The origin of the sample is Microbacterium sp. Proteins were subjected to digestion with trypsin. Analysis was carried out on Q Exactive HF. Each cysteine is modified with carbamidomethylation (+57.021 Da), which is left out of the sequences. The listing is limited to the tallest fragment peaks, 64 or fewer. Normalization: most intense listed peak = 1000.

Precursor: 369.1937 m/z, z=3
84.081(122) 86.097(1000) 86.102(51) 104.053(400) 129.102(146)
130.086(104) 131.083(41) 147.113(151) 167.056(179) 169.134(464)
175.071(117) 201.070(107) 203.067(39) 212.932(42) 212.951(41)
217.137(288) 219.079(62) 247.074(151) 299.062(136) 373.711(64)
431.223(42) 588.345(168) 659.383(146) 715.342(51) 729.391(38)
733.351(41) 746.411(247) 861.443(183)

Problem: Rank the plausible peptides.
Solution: IMDSAGRVEK
Match confidence: 99%

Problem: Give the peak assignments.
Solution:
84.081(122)[K-NH3 immonium] 86.097(1000)[L/I immonium] 86.102(51)[none] 104.053(400)[M immonium] 129.102(146)[y1-H2O]
130.086(104)[y1-NH3] 131.083(41)[none] 147.113(151)[y1] 167.056(179)[none] 169.134(464)[none]
175.071(117)[DS-CO internal] 201.070(107)[none] 203.067(39)[DS internal] 212.932(42)[none] 212.951(41)[none]
217.137(288)[a2] 219.079(62)[MD-CO internal] 247.074(151)[MD internal] 299.062(136)[none] 373.711(64)[y7++]
431.223(42)[y8++] 588.345(168)[y5] 659.383(146)[y6] 715.342(51)[none] 729.391(38)[y7-NH3]
733.351(41)[none] 746.411(247)[y7] 861.443(183)[y8]

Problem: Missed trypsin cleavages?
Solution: 1 altogether: after R7.

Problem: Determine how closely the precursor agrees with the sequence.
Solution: Calculated m/z 369.1939 implies an error of -0.4 ppm.

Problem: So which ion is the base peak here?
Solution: m/z 86.097 is identified as L/I immonium, representing the immonium ion of leucine or isoleucine.